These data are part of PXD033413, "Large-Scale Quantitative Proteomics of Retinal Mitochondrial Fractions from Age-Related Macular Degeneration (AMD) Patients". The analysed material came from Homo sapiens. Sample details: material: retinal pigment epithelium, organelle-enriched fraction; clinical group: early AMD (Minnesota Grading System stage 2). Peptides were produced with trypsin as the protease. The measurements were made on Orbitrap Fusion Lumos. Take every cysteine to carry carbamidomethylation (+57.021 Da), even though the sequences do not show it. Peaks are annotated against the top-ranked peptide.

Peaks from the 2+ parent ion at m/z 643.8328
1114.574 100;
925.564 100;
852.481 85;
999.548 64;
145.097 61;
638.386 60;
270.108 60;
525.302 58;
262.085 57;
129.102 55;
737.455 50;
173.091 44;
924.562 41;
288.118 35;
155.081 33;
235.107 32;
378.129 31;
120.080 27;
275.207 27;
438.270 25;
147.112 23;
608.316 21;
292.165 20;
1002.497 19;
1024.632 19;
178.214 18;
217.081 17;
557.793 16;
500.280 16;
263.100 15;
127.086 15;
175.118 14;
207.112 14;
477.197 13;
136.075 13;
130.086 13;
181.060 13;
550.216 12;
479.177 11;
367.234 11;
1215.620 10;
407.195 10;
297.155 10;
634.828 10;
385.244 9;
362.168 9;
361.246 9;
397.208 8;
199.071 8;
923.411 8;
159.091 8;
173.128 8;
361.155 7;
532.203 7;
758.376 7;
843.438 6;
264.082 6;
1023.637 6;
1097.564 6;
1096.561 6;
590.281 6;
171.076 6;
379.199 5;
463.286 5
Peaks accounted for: 147.112 = y1 +K | 275.207 = y2 +K | 438.270 = y3 +Y | 525.302 = y4 +S | 638.386 = y5 +L | 737.455 = y6 +V | 852.481 = y7 +D | 999.548 = y8 +F | 500.280 = y8++ | 1114.574 = y9 +D | 557.793 = y9++ | 1215.620 = y10 +T | 608.316 = y10++ | 173.091 = b2 +AT | 288.118 = b3 +D | 550.216 = b5 +FD | 129.102 = y1-H2O | 130.086 = y1-NH3 | 1096.561 = y9-H2O | 155.081 = b2-H2O | 270.108 = b3-H2O | 532.203 = b5-H2O | 145.097 = a2 | 634.828 = parent-H2O++ | 199.071 = int TD-H2O | 217.081 = int TD | 292.165 = int YK | 362.168 = int FDV | 378.129 = int DFD | 379.199 = int SYK | 477.197 = int DFDV | 479.177 = int TDFD | 120.080 = immonium F | 136.075 = immonium Y | 1097.564 = y9-H2O iso1
Match: ATDFDVLSYKK 99%
Modifications: none
Mass error: -3.4 ppm
Bonds covered: 10 of 10
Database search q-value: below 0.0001
From protein: Phosphatidylinositol-3-phosphatase SAC1 (SACM1L, Q9NTJ5)
Taxon: Homo sapiens
Order not fixed by the main ion series: none